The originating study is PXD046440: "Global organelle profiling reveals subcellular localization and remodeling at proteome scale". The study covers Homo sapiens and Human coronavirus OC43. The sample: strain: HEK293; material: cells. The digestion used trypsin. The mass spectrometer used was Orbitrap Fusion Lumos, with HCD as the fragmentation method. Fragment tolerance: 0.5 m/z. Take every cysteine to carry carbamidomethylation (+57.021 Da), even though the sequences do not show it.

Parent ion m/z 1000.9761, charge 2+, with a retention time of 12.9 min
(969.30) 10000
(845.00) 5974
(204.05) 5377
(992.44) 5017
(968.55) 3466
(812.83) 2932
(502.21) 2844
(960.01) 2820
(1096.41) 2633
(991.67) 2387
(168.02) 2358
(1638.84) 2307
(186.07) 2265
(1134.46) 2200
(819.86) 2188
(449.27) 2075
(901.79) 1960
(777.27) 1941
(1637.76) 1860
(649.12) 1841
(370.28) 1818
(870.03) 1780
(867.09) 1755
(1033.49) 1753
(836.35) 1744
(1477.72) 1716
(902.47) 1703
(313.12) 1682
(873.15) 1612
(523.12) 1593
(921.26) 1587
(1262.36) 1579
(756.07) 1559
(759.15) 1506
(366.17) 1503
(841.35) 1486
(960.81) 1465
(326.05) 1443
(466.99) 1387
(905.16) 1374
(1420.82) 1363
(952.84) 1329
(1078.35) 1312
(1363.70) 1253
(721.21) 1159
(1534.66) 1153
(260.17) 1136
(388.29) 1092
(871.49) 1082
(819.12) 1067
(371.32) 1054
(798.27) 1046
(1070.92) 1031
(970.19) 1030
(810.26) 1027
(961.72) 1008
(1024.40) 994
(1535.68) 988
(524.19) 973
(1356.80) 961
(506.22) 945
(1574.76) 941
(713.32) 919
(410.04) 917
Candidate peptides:
#1 PTGGPGGGGTQTQQQM(ox)NQLK (confidence 99%)
Modifications: oxidation on M16; Elemental formula: C80H133N27O31S; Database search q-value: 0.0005; Protein match: Probable ATP-dependent RNA helicase DDX6 (DDX6, P26196); Order not fixed by the main ion series: P1-T2, L19-K20
Interpreted peaks: y2 (260.17) | y3 (388.29) | y4 (502.21) | y5 (649.12) | y6 (777.27) | y7 (905.16) | y8 (1033.49) | y9 (1134.46) | y10 (1262.36) | y11 (1363.70) | y12 (1420.82) | y13 (1477.72) | y14 (1534.66) | y16^2+ (845.00) | y18^2+ (901.79) | b4 (313.12) | b5 (410.04) | b6 (466.99) | b12 (968.55) | b13 (1096.41) | b6-H2O (449.27) | b7-H2O (506.22) | b10-H2O (721.21) | b13-H2O (1078.35) | y14 isotope (1535.68)